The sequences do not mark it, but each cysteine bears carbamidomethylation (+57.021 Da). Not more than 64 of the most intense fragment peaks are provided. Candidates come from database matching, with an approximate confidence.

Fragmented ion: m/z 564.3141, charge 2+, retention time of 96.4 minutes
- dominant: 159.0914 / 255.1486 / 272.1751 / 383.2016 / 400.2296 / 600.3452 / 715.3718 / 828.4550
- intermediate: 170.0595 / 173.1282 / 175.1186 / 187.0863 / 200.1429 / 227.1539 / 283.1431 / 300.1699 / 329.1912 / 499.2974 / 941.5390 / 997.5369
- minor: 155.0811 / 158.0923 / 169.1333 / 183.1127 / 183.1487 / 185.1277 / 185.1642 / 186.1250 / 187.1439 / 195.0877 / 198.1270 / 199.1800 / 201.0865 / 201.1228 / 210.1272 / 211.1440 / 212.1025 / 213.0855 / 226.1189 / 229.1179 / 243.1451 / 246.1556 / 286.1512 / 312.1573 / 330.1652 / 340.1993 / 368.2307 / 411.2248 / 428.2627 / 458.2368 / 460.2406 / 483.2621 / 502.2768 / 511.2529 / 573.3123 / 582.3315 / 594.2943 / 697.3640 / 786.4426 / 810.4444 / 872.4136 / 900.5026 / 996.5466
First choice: WILDTVPGAR
Confidence: secure
Other contenders: none close
PTMs: none | Formula: C52H82N14O14 | Theoretical neutral mass: 1126.6135 Da | Precursor mass error: +0.1 ppm | Bonds covered: 8 of 9 | From protein: Glycerol kinase (glpK, Q5LWR1)
Annotated peaks:
| m/z | ion |
|---|---|
| 155.08 | internal PG |
| 158.09 | y1-NH3 |
| 159.09 | imm W |
| 173.13 | internal TV-CO |
| 175.12 | y1 |
| 183.11 | internal TV-H2O |
| 201.12 | internal TV |
| 226.12 | internal PGA |
| 229.12 | internal LD |
| 246.16 | y2 |
| 272.18 | a2 |
| 286.15 | y3-NH3 |
| 300.17 | b2 |
| 312.16 | internal LDT-H2O |
| 330.17 | internal LDT |
| 383.20 | y4-NH3 |
| 400.23 | y4 |
| 499.30 | y5 |
| 582.33 | y6-H2O |
| 600.35 | y6 |
| 697.36 | y7-H2O |
| 715.37 | y7 |
| 810.44 | y8-H2O |
| 828.46 | y8 |
| 941.54 | y9 |

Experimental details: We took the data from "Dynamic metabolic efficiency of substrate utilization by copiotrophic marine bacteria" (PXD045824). The study covers Alteromonas macleodii and Ruegeria pomeroyi DSS-3. Recorded for this sample: strain: DSS-3; material: cells; medium: acetate. Cleavage enzyme: trypsin. Note that the instrument was Orbitrap Fusion.